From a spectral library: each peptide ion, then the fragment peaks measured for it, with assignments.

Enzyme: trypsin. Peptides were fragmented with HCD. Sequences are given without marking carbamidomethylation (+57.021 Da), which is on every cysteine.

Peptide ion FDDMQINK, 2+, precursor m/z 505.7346
(110.071,9%)
(120.081,84%) "F immonium"
(120.092,3%)
(129.066,7%)
(129.102,100%) "y1-H2O+"
(130.086,13%) "y1-NH3+"
(136.075,50%)
(141.066,3%)
(147.113,27%) "y1+"
(158.093,2%)
(175.119,4%)
(186.087,4%)
(196.144,10%)
(197.128,14%)
(212.139,3%)
(214.155,12%)
(217.098,8%)
(219.080,3%)
(224.140,6%)
(226.119,4%)
(226.155,6%)
(229.119,6%)
(230.150,5%)
(235.108,9%) "a2+"
(244.133,5%) "y2-NH3+"
(244.165,39%)
(249.158,3%)
(258.146,3%)
(260.106,4%)
(261.156,13%) "y2+"
(263.101,5%) "b2+"
(265.119,3%)
(293.114,6%)
(310.175,14%)
(358.160,14%)
(362.104,4%) "int. DDM"
(374.240,6%) "y3+"
(375.136,3%) "int. DMQ"
(375.203,4%)
(376.155,4%)
(378.127,5%) "b3+"
(394.161,4%)
(446.244,3%)
(454.758,6%)
(472.239,3%)
(476.257,3%)
(490.163,4%) "int. DDMQ"
(496.252,6%)
(530.307,5%)
(552.299,6%)
(573.281,2%)
(587.296,4%)
(588.286,2%)
(599.281,4%)
(605.301,7%)
(617.295,4%)
(633.340,4%) "y5+"
(661.346,3%)
(667.334,11%)
(748.362,8%) "y6+"
(749.348,3%)
(768.357,9%)
(780.412,25%)
(863.394,8%) "y7+"
ID confidence: 99%

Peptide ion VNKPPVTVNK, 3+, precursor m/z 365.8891
(122.623,7%)
(127.639,7%)
(128.555,7%)
(129.102,100%) "y1-H2O+"
(130.086,9%) "y1-NH3+"
(136.075,9%)
(147.112,17%) "y1+"
(184.108,13%)
(193.052,6%)
(209.091,34%)
(226.120,25%)
(243.146,13%) "y2-H2O+"
(261.156,21%) "y2+"
(342.220,7%) "b3+"
(377.728,10%) "y7++"
(461.272,31%) "y4+"
(657.395,22%) "y6+"
(754.442,68%) "y7+"
(971.826,9%)
ID confidence: 99%

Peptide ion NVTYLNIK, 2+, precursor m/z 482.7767
(102.055,5%)
(110.071,13%)
(120.081,39%)
(127.086,9%)
(129.102,41%) "y1-H2O+"
(130.087,9%) "y1-NH3+"
(136.076,22%) "Y immonium"
(141.103,20%)
(143.118,46%)
(147.113,18%) "y1+"
(169.098,17%)
(171.113,13%)
(173.128,10%)
(175.117,5%)
(180.356,5%)
(186.124,100%) "a2+"
(186.143,8%)
(200.141,8%)
(201.124,9%)
(207.113,19%)
(214.119,13%) "b2+"
(228.134,12%)
(237.122,14%)
(260.197,6%) "y2+"
(265.118,16%)
(275.172,6%)
(283.137,5%)
(357.214,6%) "y3-NH3+"
(374.240,11%) "y3+"
(390.220,6%)
(391.197,6%) "int. YLN"
(430.225,9%)
(460.248,9%)
(487.323,15%) "y4+"
(492.245,12%) "int. TYLN"
(497.624,5%)
(517.263,10%)
(592.288,5%)
(593.300,7%)
(623.223,5%)
(650.386,11%) "y5+"
(679.330,9%)
(680.333,23%)
(751.431,41%) "y6+"
(793.418,9%)
ID confidence: 99%